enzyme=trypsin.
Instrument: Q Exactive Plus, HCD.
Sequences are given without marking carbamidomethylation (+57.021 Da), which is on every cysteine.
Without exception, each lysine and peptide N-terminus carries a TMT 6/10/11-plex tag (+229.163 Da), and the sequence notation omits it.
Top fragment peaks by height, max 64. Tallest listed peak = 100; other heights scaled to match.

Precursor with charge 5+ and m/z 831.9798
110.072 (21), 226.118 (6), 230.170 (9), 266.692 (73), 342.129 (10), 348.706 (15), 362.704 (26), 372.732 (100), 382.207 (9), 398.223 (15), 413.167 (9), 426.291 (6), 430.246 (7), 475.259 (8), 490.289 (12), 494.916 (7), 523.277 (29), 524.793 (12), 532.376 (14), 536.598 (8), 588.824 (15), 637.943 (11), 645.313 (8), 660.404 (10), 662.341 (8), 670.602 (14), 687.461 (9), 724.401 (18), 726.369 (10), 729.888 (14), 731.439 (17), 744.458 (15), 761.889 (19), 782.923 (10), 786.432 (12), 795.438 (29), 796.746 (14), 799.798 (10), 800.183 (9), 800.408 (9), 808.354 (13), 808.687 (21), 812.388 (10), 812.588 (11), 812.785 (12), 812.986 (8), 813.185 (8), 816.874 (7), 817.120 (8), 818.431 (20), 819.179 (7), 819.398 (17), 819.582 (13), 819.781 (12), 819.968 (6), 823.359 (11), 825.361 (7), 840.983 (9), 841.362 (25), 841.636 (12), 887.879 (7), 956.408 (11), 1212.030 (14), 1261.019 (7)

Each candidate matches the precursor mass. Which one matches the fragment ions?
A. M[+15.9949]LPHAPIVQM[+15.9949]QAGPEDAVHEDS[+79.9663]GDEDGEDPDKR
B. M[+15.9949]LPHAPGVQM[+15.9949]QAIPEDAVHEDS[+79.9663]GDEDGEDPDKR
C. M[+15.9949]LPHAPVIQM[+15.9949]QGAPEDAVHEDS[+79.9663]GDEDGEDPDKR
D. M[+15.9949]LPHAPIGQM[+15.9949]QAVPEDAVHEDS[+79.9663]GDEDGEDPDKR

Answer B: M[+15.9949]LPHAPGVQM[+15.9949]QAIPEDAVHEDS[+79.9663]GDEDGEDPDKR. Matches among the b and y ions: 16 for A, 21 for B, 17 for C and 16 for D.

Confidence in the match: confident, 99%
Matched peaks: 532.38 y2, 266.69 y2(2+), 744.46 y4, 372.73 y4(2+), 430.25 y5(2+), 523.28 y7(2+), 645.31 y9(2+), 670.60 y15(3+), 1261.02 y20(2+), 490.29 b2, 724.40 b4, 362.70 b4(2+), 795.44 b5, 398.22 b5(2+), 475.26 b7(2+), 524.79 b8(2+), 588.82 b9(2+), 662.34 b10(2+), 726.37 b11(2+), 761.89 b12(2+), 818.43 b13(2+), 823.36 y13-H3PO4(2+), 887.88 y14-H3PO4(2+), 1212.03 y20-H3PO4(2+), 426.29 b2-CH4SO, 660.40 b4-CH4SO, 731.44 b5-CH4SO, 812.39 prec-H3PO4(5+), 819.18 prec-CH4SO(5+), 226.12 int(APG), 342.13 int(PED), 382.21 int(PGVQ), 413.17 int(PEDA), 110.07 imm. H, 230.17 tag ion, 812.59 prec-H3PO4(5+)+i, 812.79 prec-H3PO4(5+)+2i, 812.99 prec-H3PO4(5+)+3i